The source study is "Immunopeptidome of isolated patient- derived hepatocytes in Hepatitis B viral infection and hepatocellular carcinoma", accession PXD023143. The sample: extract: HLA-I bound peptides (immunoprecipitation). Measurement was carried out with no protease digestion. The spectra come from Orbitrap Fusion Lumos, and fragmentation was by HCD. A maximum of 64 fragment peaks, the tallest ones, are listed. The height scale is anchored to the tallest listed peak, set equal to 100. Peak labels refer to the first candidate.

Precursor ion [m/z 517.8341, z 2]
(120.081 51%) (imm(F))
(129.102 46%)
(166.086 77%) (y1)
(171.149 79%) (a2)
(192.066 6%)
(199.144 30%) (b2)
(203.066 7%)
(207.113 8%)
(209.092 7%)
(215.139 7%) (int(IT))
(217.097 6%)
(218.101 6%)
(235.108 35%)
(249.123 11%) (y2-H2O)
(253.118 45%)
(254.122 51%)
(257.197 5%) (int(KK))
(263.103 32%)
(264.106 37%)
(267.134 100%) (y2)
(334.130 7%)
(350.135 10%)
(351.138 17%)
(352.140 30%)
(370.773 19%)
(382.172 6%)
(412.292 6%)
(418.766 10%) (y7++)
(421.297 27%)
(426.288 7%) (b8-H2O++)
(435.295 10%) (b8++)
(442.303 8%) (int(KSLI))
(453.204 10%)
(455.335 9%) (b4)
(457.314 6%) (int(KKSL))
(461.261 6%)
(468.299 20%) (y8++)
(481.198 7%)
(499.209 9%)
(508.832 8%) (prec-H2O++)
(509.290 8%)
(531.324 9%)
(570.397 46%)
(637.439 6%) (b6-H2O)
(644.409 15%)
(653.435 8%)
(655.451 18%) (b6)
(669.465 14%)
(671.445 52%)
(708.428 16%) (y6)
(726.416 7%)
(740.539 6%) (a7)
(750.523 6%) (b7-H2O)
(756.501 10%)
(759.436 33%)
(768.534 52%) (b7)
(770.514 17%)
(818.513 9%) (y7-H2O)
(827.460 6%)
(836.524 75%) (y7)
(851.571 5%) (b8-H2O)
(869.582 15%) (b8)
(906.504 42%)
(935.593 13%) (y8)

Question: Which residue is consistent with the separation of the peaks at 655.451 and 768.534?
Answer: The observed gap, 113.083, agrees with the residue mass of leucine or isoleucine (L/I), 113.084.

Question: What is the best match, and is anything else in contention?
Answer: VVKKSLITF
Est. probability: 99%
Next best: none found